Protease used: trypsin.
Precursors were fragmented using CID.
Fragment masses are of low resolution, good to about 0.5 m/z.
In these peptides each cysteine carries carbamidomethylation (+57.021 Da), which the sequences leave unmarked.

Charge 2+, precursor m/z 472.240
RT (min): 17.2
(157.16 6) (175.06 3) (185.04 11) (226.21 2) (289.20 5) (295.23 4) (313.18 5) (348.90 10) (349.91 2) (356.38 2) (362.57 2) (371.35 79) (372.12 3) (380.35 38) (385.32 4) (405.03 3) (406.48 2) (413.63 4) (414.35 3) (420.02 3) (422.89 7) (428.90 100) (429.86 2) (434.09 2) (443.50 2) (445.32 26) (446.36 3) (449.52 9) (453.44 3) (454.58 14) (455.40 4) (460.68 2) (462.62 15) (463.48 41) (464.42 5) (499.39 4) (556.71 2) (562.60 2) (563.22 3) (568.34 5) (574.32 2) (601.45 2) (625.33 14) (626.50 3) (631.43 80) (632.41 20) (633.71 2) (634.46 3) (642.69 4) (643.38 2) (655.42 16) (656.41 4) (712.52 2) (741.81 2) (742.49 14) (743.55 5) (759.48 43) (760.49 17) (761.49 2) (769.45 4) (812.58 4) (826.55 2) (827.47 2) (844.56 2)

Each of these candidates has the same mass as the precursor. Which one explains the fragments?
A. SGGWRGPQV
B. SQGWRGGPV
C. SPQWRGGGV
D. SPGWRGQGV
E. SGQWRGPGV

C, i.e. SPQWRGGGV. Count the b and y ions that match: 8 for A, 3 for B, 17 for C, 9 for D and 6 for E.

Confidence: near certain
Ions assigned: 175.06 y2; 185.04 b2; 289.20 y4; 295.23 b3-18; 313.18 b3; 380.35 y7^2; 428.90 y8^2; 445.32 y5; 446.36 y5 13C; 463.48 precursor-18^2; 499.39 b4; 631.43 y6; 632.41 y6 13C; 655.42 b5; 656.41 b5 13C; 742.49 y7-17; 743.55 y7-17 13C; 759.48 y7; 760.49 y7 13C; 769.45 b7; 826.55 b8